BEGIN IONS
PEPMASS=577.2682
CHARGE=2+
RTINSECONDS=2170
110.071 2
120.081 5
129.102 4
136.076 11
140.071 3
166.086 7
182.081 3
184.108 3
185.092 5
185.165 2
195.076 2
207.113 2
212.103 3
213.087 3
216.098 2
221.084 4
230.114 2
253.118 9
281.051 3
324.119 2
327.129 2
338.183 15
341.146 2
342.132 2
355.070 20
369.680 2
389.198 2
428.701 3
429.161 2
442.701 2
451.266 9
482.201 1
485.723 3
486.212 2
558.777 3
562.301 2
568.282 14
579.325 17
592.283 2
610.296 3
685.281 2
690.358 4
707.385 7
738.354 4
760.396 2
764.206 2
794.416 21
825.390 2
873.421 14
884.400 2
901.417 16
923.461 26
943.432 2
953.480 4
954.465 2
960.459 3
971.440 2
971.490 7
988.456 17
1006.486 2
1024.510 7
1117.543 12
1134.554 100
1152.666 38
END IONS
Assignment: KTHQDQYSF (99%)
Mods: none; Chemical formula: C51H72N14O17; Monoisotopic mass: 1152.5200 Da; Precursor mass error: +1.6 ppm; Bonds covered: 4 of 8; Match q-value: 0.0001; Order taken from the database: K1-D5
Fragment matches:
m/z 988.456: b8
m/z 901.417: b7
m/z 873.421: a7
m/z 136.076: imm. Y
m/z 253.118: y2
m/z 166.086: y1
m/z 120.081: imm. F
m/z 738.354: b6
m/z 960.459: a8
m/z 485.723: b8-H2O++
m/z 610.296: b5
m/z 442.701: b7-NH3++
m/z 110.071: imm. H
m/z 369.680: b6++
m/z 486.212: b8-NH3++
m/z 592.283: b5-H2O
Probably co-isolated: QTESQQIRY, charge 2, m/z 576.79; its peaks: y1 182.081, b2 230.114, y2 338.183, y3 451.266, y4 579.325, y5 707.385, y6 794.416, y7 923.461, b8 971.490, y8 1024.510

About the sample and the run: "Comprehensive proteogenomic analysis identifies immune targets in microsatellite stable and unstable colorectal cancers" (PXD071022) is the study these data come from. Taxonomy: Homo sapiens. Experimental condition: material: primary tumor tissue (colon); clinical group: colorectal adenocarcinoma; extract: HLA class I peptides (W6/32 immunoprecipitation). The peptides were measured without protease digestion. Instrument | Orbitrap Ascend.